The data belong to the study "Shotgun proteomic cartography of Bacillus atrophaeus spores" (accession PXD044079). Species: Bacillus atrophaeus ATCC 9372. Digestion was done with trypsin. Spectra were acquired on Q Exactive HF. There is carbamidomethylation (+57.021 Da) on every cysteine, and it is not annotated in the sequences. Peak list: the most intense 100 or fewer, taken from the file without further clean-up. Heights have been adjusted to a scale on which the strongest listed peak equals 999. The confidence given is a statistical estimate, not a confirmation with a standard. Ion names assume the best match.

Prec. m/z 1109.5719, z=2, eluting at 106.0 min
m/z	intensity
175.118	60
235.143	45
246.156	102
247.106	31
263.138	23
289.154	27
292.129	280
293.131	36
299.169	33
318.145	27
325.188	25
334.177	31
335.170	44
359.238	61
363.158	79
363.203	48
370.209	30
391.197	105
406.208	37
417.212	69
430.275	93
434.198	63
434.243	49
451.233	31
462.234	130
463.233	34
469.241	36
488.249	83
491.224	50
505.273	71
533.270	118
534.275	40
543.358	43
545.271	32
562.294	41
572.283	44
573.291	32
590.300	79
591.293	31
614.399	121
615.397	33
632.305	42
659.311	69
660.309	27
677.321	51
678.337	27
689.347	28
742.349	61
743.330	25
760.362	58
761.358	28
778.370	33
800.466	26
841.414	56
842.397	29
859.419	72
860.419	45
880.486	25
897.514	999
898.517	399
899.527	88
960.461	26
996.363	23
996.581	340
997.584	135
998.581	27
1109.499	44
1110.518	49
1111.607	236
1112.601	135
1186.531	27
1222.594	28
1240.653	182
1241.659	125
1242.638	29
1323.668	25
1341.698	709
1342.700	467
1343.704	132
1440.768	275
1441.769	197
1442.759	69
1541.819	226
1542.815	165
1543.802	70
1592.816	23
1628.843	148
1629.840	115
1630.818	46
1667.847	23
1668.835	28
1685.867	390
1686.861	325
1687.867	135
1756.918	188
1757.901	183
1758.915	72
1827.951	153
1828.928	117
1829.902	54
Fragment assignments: 175.12 [y1+] | 246.16 [y2+] | 359.24 [y3+] | 430.28 [y4+] | 543.36 [y5+] | 614.40 [y6+] | 800.47 [y8+] | 897.51 [y9+] | 996.58 [y10+] | 1111.61 [y11+] | 1240.65 [y12+] | 1341.70 [y13+] | 1440.77 [y14+] | 1541.82 [y15+] | 1628.84 [y16+] | 1685.87 [y17+] | 1756.92 [y18+] | 1827.95 [y19+] | 292.13 [b3+] | 391.20 [b4+] | 462.23 [b5+] | 533.27 [b6+] | 677.32 [b8+] | 778.37 [b9+] | 880.49 [y9-NH3+] | 1667.85 [y17-H2O+] | 1668.84 [y17-NH3+] | 572.28 [b7-H2O+] | 659.31 [b8-H2O+] | 760.36 [b9-H2O+] | 859.42 [b10-H2O+] | 363.20 [a4+] | 505.27 [a6+] | 235.14 [internal YV-CO] | 263.14 [internal YV] | 299.17 [internal VAAG] | 334.18 [internal AYV] | 293.13 [b3+ isotope] | 463.23 [b5+ isotope] | 534.28 [b6+ isotope] | 573.29 [b7-H2O+ isotope] | 615.40 [y6+ isotope] | 660.31 [b8-H2O+ isotope] | 860.42 [b10-H2O+ isotope] | 898.52 [y9+ isotope] | 899.53 [y9+ 2nd isotope] | 997.58 [y10+ isotope] | 998.58 [y10+ 2nd isotope] | 1112.60 [y11+ isotope] | 1241.66 [y12+ isotope] | 1342.70 [y13+ isotope] | 1343.70 [y13+ 2nd isotope] | 1441.77 [y14+ isotope] | 1542.82 [y15+ isotope] | 1629.84 [y16+ isotope] | 1686.86 [y17+ isotope] | 1687.87 [y17+ 2nd isotope]
Putative peptide: GAYVAAGSTVTEDVPGEALAIAR (secure)
Modified residues: none | Elemental formula: C96H156N26O34 | Mass error: +0.7 ppm | Share of listed intensity explained: 80% | Bonds covered: 19 of 22 | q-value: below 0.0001 | Precursor neutral mass: 2217.129 Da